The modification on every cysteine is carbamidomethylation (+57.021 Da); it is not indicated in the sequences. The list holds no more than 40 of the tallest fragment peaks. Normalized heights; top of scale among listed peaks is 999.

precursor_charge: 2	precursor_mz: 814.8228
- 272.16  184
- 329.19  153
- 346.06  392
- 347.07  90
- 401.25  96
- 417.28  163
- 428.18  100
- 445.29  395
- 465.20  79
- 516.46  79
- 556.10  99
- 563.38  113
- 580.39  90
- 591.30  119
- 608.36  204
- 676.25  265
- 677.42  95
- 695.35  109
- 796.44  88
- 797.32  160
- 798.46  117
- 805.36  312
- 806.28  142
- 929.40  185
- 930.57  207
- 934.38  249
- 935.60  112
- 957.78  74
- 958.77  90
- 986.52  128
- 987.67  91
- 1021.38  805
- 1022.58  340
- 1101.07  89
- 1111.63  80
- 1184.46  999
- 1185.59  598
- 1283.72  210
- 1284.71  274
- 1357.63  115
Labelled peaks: 272.16 = y2 +PR, 401.25 = y3 +E, 516.46 = y4 +D, 676.25 = y5 +C, 805.36 = y6 +E, 934.38 = y7 +E, 1021.38 = y8 +S, 1184.46 = y9 +Y, 1283.72 = y10 +V, 346.06 = b3 +CGQ, 445.29 = b4 +V, 608.36 = b5 +Y, 695.35 = b6 +S, 1357.63 = b11, 329.19 = b3-NH3, 428.18 = b4-NH3, 591.30 = b5-NH3, 417.28 = a4, 677.42 = y5 isotope, 1185.59 = y9 isotope
Suggested sequence: CGQVYSEECDEPR
Confidence in the match: very strong
Mods: only the fixed ones
Calculated monoisotopic mass: 1627.6243 Da
Intensity explained: 68%
Bond coverage: 9 of 12
Protein match: Nebulin-related-anchoring protein (Nrap, Q80XB4)
Protein's organism: Mus musculus
Residues whose order the peaks leave open: C1-Q3, P12-R13

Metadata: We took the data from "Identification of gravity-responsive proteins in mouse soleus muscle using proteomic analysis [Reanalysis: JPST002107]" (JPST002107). The sample was sourced from Mus musculus. The digestion used trypsin. Instrument: LTQ Orbitrap Elite; fragmentation: CID. Low-resolution MS/MS; allow 0.5 m/z on fragment masses.